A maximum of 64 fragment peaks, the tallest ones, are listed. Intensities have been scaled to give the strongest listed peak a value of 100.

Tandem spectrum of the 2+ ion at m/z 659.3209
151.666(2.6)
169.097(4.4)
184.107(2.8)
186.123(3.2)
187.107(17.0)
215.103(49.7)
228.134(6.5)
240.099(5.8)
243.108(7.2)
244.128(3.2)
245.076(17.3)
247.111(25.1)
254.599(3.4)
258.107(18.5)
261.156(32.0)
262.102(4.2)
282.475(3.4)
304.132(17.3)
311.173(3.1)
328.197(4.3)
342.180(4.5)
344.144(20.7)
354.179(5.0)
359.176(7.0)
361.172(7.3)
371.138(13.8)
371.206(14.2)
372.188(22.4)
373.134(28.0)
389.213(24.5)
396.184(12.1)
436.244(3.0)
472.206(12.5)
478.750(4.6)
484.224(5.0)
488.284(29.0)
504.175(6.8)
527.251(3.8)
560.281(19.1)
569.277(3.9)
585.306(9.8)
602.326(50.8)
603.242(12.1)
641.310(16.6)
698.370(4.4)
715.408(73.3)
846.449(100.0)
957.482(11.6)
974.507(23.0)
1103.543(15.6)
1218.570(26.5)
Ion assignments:
846.449 y(7)
715.408 y(6)
602.326 y(5)
215.103 b(2)
261.156 y(2)
488.284 y(4)
373.134 internal-DEQ
1218.570 y(10)
389.213 y(3)
974.507 y(8)
372.188 y(3)-NH3
344.144 b(3)
258.107 internal-EQ
245.076 internal-DE
187.107 a(2)
1103.543 y(9)
371.206 y(3)-H2O
472.206 b(4)
603.242 b(5)
957.482 y(8)-NH3
585.306 y(5)-NH3
243.108 internal-QN
359.176 internal-MLN
504.175 internal-DEQM
228.134 internal-LN
240.099 internal-EQ-H2O
342.180 internal-NVQ
244.128 y(2)-NH3
Best candidate: VDEQMLNVQNK
Estimated confidence: fairly confident
Modifications: none; Molecular formula: C54H92N16O20S; Explained intensity: 79%; Bonds covered: 9 of 10; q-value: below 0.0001; Residues the ladder does not order: N10-K11

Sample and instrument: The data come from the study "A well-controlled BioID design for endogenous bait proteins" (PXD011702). The sample under study is from Homo sapiens. Cleaved with trypsin. Tandem mass spectra were obtained on Q Exactive. Fragments with a clear isotope pattern were recalculated as singly charged ions.